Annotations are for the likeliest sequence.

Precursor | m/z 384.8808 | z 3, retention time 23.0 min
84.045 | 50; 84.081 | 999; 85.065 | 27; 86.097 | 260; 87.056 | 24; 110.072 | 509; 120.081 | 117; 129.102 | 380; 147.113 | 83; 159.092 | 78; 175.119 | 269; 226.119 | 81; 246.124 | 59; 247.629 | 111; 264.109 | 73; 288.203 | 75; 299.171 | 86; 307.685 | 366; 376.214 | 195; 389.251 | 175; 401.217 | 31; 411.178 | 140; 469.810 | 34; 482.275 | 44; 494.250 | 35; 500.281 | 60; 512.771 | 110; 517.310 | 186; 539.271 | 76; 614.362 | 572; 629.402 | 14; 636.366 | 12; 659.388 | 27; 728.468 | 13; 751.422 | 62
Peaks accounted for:
y1	175.119
y2	288.203
y3	389.251
y4	517.310
y5	614.362
y5(2+)	307.685
y6	751.422
y6(2+)	376.214
y8(2+)	512.771
b4	539.271
y4-NH3	500.281
y5-NH3(2+)	299.171
int PQ	226.119
int SWH	411.178
Q-NH3 immonium	84.045
K-NH3 immonium	84.081
L/I immonium	86.097
H immonium	110.072
W immonium	159.092
What it could be: {"KSWHPQTLR": "99%"}
Elemental formula: C52H81N17O13
Monoisotopic mass: 1151.6200 Da
Mass error: +0.5 ppm
Explained intensity: 80%
Bonds covered: 7 of 8
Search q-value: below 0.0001
Source protein: Pre-mRNA-splicing factor CWC25 homolog (Cwc25, Q9DBF7)
Stretches of unproven order: S2-W3

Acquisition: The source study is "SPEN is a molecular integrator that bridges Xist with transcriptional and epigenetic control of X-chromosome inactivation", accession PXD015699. In terms of species, the sample is from Mus musculus. Recorded for this sample: material: nuclear extract; extract: GFP-trap immunoprecipitate. Cleaved with trypsin. Mass spectrometer: Q Exactive HF-X. Fragmentation method: HCD.